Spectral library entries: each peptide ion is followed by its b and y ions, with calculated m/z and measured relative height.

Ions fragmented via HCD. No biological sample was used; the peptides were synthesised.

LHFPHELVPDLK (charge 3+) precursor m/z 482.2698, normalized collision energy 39
874.457 [5.1] b7;
813.472 [6.9] y7;
761.373 [18.0] b6;
684.429 [8.3] y6;
632.330 [9.5] b5;
571.345 [10.9] y5;
524.295 [4.6] y9²⁺;
475.769 [9.3] y8²⁺;
472.277 [59.6] y4;
437.732 [25.4] b7²⁺;
398.219 [21.2] b3;
381.190 [94.8] b6²⁺;
375.224 [9.3] y3;
316.669 [27.4] b5²⁺;
286.176 [11.0] y5²⁺;
260.197 [100.0] y2;
251.150 [73.3] b2;
236.642 [3.9] y4²⁺;
147.113 [79.4] y1

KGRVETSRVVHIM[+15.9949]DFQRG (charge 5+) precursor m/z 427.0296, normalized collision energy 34
769.330 [21.8] y6;
755.420 [10.8] b13²⁺;
625.360 [26.0] b11²⁺;
622.294 [92.5] y5;
597.305 [3.6] y15³⁺;
570.336 [4.8] b5;
556.830 [27.6] b10²⁺;
542.291 [5.1] b14³⁺;
507.267 [80.6] y4;
457.762 [9.7] b8²⁺;
454.937 [4.5] b12³⁺;
441.711 [12.3] y7²⁺;
417.242 [16.1] b11³⁺;
385.169 [5.6] y6²⁺;
379.711 [3.9] b7²⁺;
371.556 [3.8] b10³⁺;
360.199 [100.0] y3;
254.137 [6.1] y4²⁺;
232.140 [16.5] y2;
186.124 [2.6] b2

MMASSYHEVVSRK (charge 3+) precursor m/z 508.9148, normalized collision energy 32
1191.612 [4.4] y10;
854.484 [15.9] y7;
717.425 [19.2] y6;
697.348 [39.0] y12²⁺;
631.828 [73.9] y11²⁺;
596.309 [26.0] y10²⁺;
588.383 [12.2] y5;
552.793 [8.8] y9²⁺;
509.277 [100.0] y8²⁺;
489.314 [8.0] y4;
427.746 [12.5] y7²⁺;
390.246 [6.3] y3;
263.088 [10.3] b2;
147.113 [28.0] y1

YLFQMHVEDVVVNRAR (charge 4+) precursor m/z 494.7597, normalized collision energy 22
776.904 [1.1] y13²⁺;
712.875 [4.4] y12²⁺;
647.355 [2.4] y11²⁺;
604.989 [18.8] y15³⁺;
578.825 [1.7] y10²⁺;
567.295 [100.0] y14³⁺;
529.291 [1.1] y9²⁺;
518.272 [2.7] y13³⁺;
475.586 [2.1] y12³⁺;
464.770 [0.2] y8²⁺;
431.906 [0.6] y11³⁺;
424.223 [0.2] b3;
410.694 [0.2] b6²⁺;
407.256 [2.1] y7²⁺;
277.155 [11.0] b2

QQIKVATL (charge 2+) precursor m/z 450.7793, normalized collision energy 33
772.493 [1.6] y7;
769.457 [5.0] b7;
668.409 [5.2] b6;
644.434 [28.7] y6;
597.372 [4.4] b5;
531.350 [44.2] y5;
498.303 [2.1] b4;
403.255 [3.1] y4;
385.232 [31.6] b7²⁺;
370.208 [7.3] b3;
334.708 [2.9] b6²⁺;
304.187 [7.9] y3;
257.124 [17.0] b2;
233.150 [100.0] y2;
132.102 [93.3] y1

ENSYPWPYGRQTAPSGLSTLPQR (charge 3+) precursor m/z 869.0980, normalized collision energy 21
1550.702 [6.2] b13;
1181.601 [7.2] y21²⁺;
1138.085 [5.5] y20²⁺;
1126.621 [3.0] y11;
1103.532 [0.8] b20²⁺;
1056.553 [100.0] y19²⁺;
1055.584 [25.4] y10;
1008.026 [6.4] y18²⁺;
958.532 [2.1] y9;
952.950 [3.6] b17²⁺;
914.987 [45.1] y17²⁺;
896.408 [0.7] b16²⁺;
871.500 [2.9] y8;
867.897 [0.8] b15²⁺;
866.460 [1.7] y16²⁺;
824.381 [0.9] b14²⁺;
814.478 [0.8] y7;
784.929 [7.4] y15²⁺;
777.320 [4.3] b6;
775.855 [11.9] b13²⁺;
756.418 [0.6] y14²⁺;
740.336 [2.2] b12²⁺;
701.394 [5.7] y6;
614.362 [1.9] y5;
591.241 [0.6] b5;
563.814 [3.5] y11²⁺;
528.296 [21.7] y10²⁺;
513.314 [0.6] y4;
494.188 [5.4] b4;
400.230 [4.7] y3;
331.125 [6.2] b3;
244.093 [3.5] b2;
175.119 [0.4] y1

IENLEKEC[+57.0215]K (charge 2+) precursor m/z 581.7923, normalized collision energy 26
1049.493 [19.6] y8;
1016.472 [8.1] b8;
920.451 [90.7] y7;
856.441 [24.5] b7;
806.408 [25.3] y6;
727.398 [2.3] b6;
693.324 [45.1] y5;
599.304 [10.3] b5;
564.281 [49.4] y4;
525.250 [90.7] y8²⁺;
508.740 [1.4] b8²⁺;
470.261 [10.7] b4;
460.729 [100.0] y7²⁺;
436.186 [14.2] y3;
403.707 [1.8] y6²⁺;
357.177 [44.8] b3;
307.143 [53.9] y2;
243.134 [81.9] b2;
147.113 [13.7] y1

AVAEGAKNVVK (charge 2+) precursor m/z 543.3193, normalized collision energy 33
939.526 [8.4] b10;
915.526 [100.0] y9;
844.489 [36.4] y8;
840.457 [24.5] b9;
741.389 [16.2] b8;
715.446 [60.9] y7;
658.425 [8.9] y6;
627.346 [4.0] b7;
587.388 [9.5] y5;
507.801 [18.6] y10²⁺;
499.251 [3.1] b6;
470.267 [9.3] b10²⁺;
459.293 [12.0] y4;
458.267 [77.9] y9²⁺;
428.214 [1.6] b5;
422.748 [11.2] y8²⁺;
371.198 [6.5] b8²⁺;
371.193 [6.5] b4;
358.227 [11.6] y7²⁺;
345.250 [2.7] y3;
246.181 [13.6] y2;
242.150 [24.2] b3;
171.113 [60.9] b2;
147.113 [30.1] y1

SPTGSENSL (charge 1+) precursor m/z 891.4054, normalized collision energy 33
804.373 [52.3] y8;
760.311 [44.1] b8;
673.279 [75.6] b7;
606.273 [15.2] y6;
559.236 [100.0] b6;
549.251 [6.3] y5;
430.193 [79.4] b5;
343.161 [98.3] b4;
333.177 [25.5] y3;
286.140 [48.5] b3;
219.134 [21.9] y2;
185.092 [83.2] b2;
132.102 [3.3] y1

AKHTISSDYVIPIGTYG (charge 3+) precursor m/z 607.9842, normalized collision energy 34
1215.637 [31.9] b11;
1102.553 [46.2] b10;
1003.484 [29.6] b9;
840.421 [18.3] b8;
792.425 [2.5] b15²⁺;
725.394 [3.9] b7;
656.848 [6.0] b12²⁺;
638.362 [5.5] b6;
608.322 [28.8] b11²⁺;
607.309 [12.0] y6;
551.780 [36.4] b10²⁺;
551.330 [12.3] b5;
502.246 [30.8] b9²⁺;
438.246 [8.8] b4;
420.714 [14.8] b8²⁺;
363.201 [5.5] b7²⁺;
340.150 [5.0] y3;
337.198 [2.4] b3;
239.103 [100.0] y2;
200.139 [5.9] b2

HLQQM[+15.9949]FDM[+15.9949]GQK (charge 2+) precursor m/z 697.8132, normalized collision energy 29
1257.560 [7.6] y10;
1248.514 [4.3] b10;
1144.476 [22.8] y9;
1120.455 [4.0] b9;
1063.434 [16.9] b8;
916.398 [18.3] b7;
888.359 [7.2] y7;
801.371 [5.3] b6;
741.324 [6.9] y6;
654.303 [6.0] b5;
629.284 [6.5] y10²⁺;
594.255 [5.2] y5;
572.742 [1.6] y9²⁺;
532.220 [3.7] b8²⁺;
508.712 [0.7] y8²⁺;
507.267 [9.3] b4;
479.228 [24.4] y4;
458.703 [2.5] b7²⁺;
444.683 [0.5] y7²⁺;
379.209 [12.7] b3;
332.193 [9.6] y3;
275.171 [2.8] y2;
251.150 [100.0] b2;
147.113 [12.5] y1

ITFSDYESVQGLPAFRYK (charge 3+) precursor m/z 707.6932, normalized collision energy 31
1557.806 [0.8] y13;
1394.743 [2.8] y12;
1265.700 [9.8] y11;
1227.553 [2.4] b11;
1178.668 [5.4] y10;
1079.600 [21.3] y9;
1004.494 [19.5] y17²⁺;
953.970 [37.5] y16²⁺;
951.541 [28.6] y8;
943.404 [1.3] b8;
894.520 [4.8] y7;
880.436 [27.7] y15²⁺;
856.372 [1.0] b7;
836.920 [10.5] y14²⁺;
781.436 [100.0] y6;
779.407 [12.7] y13²⁺;
727.330 [0.9] b6;
697.875 [6.6] y12²⁺;
684.383 [6.1] y5;
633.354 [6.5] y11²⁺;
613.346 [6.2] y4;
589.838 [2.4] y10²⁺;
564.266 [1.3] b5;
540.303 [2.5] y9²⁺;
476.274 [0.9] y8²⁺;
466.277 [6.7] y3;
449.239 [1.6] b4;
447.763 [1.1] y7²⁺;
391.221 [20.0] y6²⁺;
362.207 [0.7] b3;
310.176 [3.5] y2;
215.139 [43.7] b2;
147.113 [4.1] y1

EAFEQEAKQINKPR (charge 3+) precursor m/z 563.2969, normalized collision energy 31
1211.686 [1.2] y10;
1083.627 [3.4] y9;
1061.490 [1.6] b9;
954.584 [8.9] y8;
933.431 [1.4] b8;
883.547 [7.7] y7;
805.336 [1.4] b7;
779.920 [16.2] y13²⁺;
755.452 [24.5] y6;
744.402 [100.0] y12²⁺;
670.868 [90.1] y11²⁺;
627.394 [25.8] y5;
606.346 [75.4] y10²⁺;
605.257 [2.9] b5;
542.317 [46.6] y9²⁺;
514.310 [50.2] y4;
477.796 [41.3] y8²⁺;
477.198 [1.6] b4;
442.277 [14.1] y7²⁺;
400.267 [13.2] y3;
378.230 [4.5] y6²⁺;
348.155 [5.1] b3;
314.200 [3.7] y5²⁺;
272.172 [25.4] y2;
257.658 [4.3] y4²⁺;
201.087 [24.7] b2;
175.119 [5.4] y1

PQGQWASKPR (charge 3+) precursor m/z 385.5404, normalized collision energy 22
744.415 [6.5] y6;
668.315 [5.7] b6;
597.278 [15.4] b5;
558.336 [22.5] y5;
529.281 [75.9] y9²⁺;
487.299 [70.8] y4;
465.251 [100.0] y8²⁺;
436.741 [2.7] y7²⁺;
411.199 [20.6] b4;
400.267 [9.8] y3;
372.711 [15.5] y6²⁺;
283.140 [1.3] b3;
279.672 [5.3] y5²⁺;
272.172 [19.3] y2;
244.153 [14.0] y4²⁺;
226.119 [23.0] b2;
175.119 [3.8] y1